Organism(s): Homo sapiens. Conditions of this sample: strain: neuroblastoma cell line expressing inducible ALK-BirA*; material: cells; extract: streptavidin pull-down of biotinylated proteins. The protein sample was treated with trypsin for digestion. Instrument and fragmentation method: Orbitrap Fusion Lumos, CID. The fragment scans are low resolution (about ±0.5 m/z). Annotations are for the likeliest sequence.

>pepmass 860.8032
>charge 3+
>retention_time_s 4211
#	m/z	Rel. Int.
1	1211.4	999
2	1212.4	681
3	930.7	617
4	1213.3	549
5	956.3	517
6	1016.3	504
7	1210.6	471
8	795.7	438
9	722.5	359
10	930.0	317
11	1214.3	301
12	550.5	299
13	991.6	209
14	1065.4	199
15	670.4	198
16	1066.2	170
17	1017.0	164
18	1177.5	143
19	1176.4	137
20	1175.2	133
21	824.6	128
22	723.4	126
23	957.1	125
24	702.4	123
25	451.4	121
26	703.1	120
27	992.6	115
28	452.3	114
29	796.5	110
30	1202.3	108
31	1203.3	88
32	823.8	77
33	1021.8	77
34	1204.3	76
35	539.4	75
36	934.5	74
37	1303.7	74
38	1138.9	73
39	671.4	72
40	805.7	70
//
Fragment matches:
y13++	956.3
b14++	1016.3
b9++	795.7
y4	722.5
b12++	930.0
y2	550.5
y7	991.6
y15++	1065.4
b3	670.4
b5	824.6
y4 13C	723.4
b7++	702.4
y1	451.4
y7 13C	992.6
b10++	823.8
y14++	1021.8
b2	539.4
y6	934.5
b3 13C	671.4
y10++	805.7
Interpretation: (+304.21)-FSMPGFK(+304.21)GEGPDGDVK(+304.21), probability 99%
Chemical formula: C98[13C]21H185N21[15N]6O33S
Matched intensity: 44%
Backbone bonds with an ion: 11 of 15
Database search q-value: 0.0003
Species: Homo sapiens
Measured neutral mass: 2579.388 Da